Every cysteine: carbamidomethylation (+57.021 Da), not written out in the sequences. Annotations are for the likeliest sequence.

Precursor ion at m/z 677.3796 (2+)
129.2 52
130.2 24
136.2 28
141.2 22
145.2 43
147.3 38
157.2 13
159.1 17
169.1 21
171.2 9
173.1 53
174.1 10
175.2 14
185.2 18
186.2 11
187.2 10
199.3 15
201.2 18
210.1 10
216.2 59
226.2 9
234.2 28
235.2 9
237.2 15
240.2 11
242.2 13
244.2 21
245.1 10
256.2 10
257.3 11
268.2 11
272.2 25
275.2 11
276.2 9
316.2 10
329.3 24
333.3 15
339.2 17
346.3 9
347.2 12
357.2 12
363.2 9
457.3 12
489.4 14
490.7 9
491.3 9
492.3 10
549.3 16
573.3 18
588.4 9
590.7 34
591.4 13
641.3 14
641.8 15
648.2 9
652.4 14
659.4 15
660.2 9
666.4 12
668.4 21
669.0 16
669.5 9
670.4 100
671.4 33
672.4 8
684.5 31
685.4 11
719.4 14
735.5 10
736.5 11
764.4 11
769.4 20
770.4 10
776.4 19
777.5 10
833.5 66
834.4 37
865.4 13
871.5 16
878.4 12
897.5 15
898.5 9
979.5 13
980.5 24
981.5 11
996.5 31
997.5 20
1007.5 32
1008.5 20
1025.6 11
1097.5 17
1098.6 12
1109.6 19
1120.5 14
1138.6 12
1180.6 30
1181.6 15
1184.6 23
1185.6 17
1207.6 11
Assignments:
147.3 y1 +K
333.3 y2 +W
573.3 y4 +PE(me)
670.4 y5 +P
769.4 y6 +V
897.5 y7 +K
1025.6 y8 +Q
1138.6 y9 +L
216.2 b2 +SQ
329.3 b3 +L
457.3 b4 +Q
684.5 b6 +KV
129.2 y1-H2O
316.2 y2-NH3
652.4 y5-H2O
668.4 p-H2O²⁺
159.1 imm(W)
671.4 y5 13C
685.4 b6 13C
770.4 y6 13C
898.5 y7 13C
Putative peptide: SQLQKVPPE(me)WK [highly likely]
Mods: methylation on E9
Calculated monoisotopic mass: 1352.7452 Da
Precursor mass error: -0.4 ppm
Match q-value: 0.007
Species: Homo sapiens
Measured neutral mass: 1352.745 Da

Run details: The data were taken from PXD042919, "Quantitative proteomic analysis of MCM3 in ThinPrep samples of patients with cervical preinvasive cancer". The analysed material came from Homo sapiens. The sample: material: cervical cytology cells (ThinPrep liquid-based sample); method: Orbitrap Fusion Lumos, DDA. The proteins underwent trypsin digestion. The fragment scans are low resolution (about ±0.5 m/z).